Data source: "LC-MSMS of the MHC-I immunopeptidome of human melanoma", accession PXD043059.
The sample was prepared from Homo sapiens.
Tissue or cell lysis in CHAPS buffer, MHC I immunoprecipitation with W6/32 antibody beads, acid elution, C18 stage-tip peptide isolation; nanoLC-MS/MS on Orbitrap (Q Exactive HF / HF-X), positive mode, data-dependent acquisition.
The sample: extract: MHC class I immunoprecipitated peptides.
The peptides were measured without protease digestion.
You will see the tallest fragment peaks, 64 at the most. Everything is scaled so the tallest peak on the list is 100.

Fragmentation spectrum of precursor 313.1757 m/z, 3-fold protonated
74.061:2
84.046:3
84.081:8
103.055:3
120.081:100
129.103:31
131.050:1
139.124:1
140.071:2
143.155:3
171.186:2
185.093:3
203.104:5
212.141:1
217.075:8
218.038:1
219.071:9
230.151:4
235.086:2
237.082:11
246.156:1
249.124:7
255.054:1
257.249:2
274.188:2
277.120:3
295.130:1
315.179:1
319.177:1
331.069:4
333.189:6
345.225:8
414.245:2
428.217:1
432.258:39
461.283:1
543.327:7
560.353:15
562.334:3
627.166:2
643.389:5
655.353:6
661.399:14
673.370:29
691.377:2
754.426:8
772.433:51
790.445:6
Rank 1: FETKSARV
Confidence in the match: very high
Modified residues: none; Calculated monoisotopic mass: 936.5029 Da; Residues whose order the peaks leave open: R7-V8
Ion assignments: y2 274.188, y3 345.225, y4 432.258, y5 560.353, y6 661.399, y7 790.445, b2 277.120, y4-H2O 414.245, y5-NH3 543.327, y6-H2O 643.389, y7-H2O 772.433, a2 249.124, internal TK-H2O 212.141, internal TK 230.151, internal SAR 315.179, immonium T 74.061, immonium E-H2O 84.046, immonium K-NH3 84.081, immonium F 120.081